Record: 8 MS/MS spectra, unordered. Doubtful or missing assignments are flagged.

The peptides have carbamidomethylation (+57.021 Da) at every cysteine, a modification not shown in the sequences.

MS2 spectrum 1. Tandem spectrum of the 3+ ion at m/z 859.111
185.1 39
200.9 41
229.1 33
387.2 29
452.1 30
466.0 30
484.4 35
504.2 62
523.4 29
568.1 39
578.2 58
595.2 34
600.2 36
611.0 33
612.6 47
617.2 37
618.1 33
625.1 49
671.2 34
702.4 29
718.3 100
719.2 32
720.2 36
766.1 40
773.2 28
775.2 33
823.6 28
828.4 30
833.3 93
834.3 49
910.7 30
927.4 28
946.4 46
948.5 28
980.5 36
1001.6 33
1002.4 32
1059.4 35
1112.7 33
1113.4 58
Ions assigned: 504.2 y4, 617.2 y5, 718.3 y6, 833.3 y7, 946.4 y8, 1059.4 y9, 523.4 b5, 927.4 b9, 1112.7 b11, 980.5 b18^2, 719.2 y6 13C, 834.3 y7 13C
Shortlist:
* LPVVNFEAGGQFQELLDTLTNNR, highly likely
PTMs: none
Explained intensity: 37%
Backbone bonds with an ion: 9 of 22
Species: Trichodesmium erythraeum
Neutral mass: 2574.311 Da

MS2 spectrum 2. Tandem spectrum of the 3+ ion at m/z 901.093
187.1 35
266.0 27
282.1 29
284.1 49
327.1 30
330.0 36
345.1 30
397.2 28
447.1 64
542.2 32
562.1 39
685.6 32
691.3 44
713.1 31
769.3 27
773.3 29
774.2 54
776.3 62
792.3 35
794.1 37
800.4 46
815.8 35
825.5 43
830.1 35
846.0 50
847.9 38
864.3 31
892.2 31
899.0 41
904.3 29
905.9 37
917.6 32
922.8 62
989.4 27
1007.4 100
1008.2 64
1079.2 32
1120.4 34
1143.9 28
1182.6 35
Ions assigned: nothing assigned
Shortlist: not identified
Neutral mass: 2700.257 Da

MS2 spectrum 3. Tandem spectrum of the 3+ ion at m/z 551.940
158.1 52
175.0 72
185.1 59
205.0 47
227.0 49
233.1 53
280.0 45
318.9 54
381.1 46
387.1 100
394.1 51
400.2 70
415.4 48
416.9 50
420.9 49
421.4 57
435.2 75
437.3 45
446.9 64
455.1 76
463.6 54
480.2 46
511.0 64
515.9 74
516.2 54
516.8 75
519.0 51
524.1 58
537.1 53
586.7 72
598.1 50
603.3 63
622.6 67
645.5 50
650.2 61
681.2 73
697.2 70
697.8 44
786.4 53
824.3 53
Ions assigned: nothing assigned
Shortlist: no reliable match
Neutral mass: 1652.798 Da

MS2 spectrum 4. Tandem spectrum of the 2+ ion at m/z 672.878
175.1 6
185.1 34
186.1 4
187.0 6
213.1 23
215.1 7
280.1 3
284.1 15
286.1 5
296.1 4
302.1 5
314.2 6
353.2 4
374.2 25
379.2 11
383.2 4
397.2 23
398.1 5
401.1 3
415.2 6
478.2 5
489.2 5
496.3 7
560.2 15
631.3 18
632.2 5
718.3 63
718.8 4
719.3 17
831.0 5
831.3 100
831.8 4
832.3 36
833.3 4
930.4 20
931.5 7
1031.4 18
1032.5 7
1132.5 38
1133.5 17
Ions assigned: nothing assigned
Shortlist: no confident match
Neutral mass: 1343.741 Da

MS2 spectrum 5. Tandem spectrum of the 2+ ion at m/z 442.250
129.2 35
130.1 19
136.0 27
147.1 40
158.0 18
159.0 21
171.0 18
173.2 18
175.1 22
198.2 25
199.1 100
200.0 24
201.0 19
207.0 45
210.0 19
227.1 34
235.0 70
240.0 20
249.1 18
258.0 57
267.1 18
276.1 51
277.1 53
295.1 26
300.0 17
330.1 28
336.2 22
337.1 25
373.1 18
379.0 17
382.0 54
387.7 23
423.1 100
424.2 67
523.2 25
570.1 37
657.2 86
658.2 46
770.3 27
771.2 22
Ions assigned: 147.1 y1, 276.1 y2, 423.1 y3, 570.1 y4, 657.2 y5, 770.3 y6, 227.1 b2, 199.1 a2, 658.2 y5 13C
Shortlist:
* ILSFFEK, almost certain
PTMs: none
Explained intensity: 37%
Backbone bonds with an ion: 6 of 6
Species: Trichodesmium erythraeum
Neutral mass: 882.485 Da

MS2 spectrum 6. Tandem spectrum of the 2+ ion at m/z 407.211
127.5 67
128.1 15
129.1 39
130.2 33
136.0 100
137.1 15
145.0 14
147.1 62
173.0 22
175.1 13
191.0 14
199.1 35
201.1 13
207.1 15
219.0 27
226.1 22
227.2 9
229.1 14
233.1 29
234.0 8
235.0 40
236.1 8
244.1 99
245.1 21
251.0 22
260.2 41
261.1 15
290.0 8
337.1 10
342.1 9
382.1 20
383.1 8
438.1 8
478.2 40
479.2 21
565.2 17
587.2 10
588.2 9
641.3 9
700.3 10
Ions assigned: 147.1 y1, 260.2 y2, 478.2 y4, 641.3 y5, 173.0 b2, 129.1 y1-H2O, 145.0 a2, 136.0 Imm-Y
Shortlist:
* GDYAFIK, about even
Neutral mass: 812.407 Da

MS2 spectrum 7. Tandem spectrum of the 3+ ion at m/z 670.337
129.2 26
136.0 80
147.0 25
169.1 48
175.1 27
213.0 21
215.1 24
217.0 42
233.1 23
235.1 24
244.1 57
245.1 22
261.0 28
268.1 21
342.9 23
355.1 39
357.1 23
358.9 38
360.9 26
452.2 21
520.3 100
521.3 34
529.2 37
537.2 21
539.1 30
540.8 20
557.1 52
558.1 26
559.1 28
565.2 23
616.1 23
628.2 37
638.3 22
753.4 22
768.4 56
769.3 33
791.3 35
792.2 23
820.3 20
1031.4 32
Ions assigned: nothing assigned
Shortlist: no reliable match
Neutral mass: 2007.989 Da

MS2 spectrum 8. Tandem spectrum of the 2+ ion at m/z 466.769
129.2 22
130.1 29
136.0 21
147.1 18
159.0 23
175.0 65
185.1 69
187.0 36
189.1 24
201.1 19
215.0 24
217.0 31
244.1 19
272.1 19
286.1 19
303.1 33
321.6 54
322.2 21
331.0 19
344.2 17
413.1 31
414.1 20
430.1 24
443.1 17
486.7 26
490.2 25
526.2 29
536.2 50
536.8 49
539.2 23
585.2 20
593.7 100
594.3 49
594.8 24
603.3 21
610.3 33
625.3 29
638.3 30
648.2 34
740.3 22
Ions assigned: 147.1 y1, 490.2 y4, 603.3 y5, 217.0 b2, 443.1 b4, 129.2 y1-H2O, 130.1 y1-NH3, 526.2 b5-H2O, 189.1 a2
Shortlist:
* SEILTLEK, about even
Neutral mass: 931.523 Da

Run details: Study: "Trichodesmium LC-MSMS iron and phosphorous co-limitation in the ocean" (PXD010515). The specimen is from Trichodesmium erythraeum IMS101. Sample conditions: strain: IMS101. The protein sample was treated with trypsin for digestion. The instrument used was Orbitrap Fusion. The fragment scans are low resolution (about ±0.5 m/z).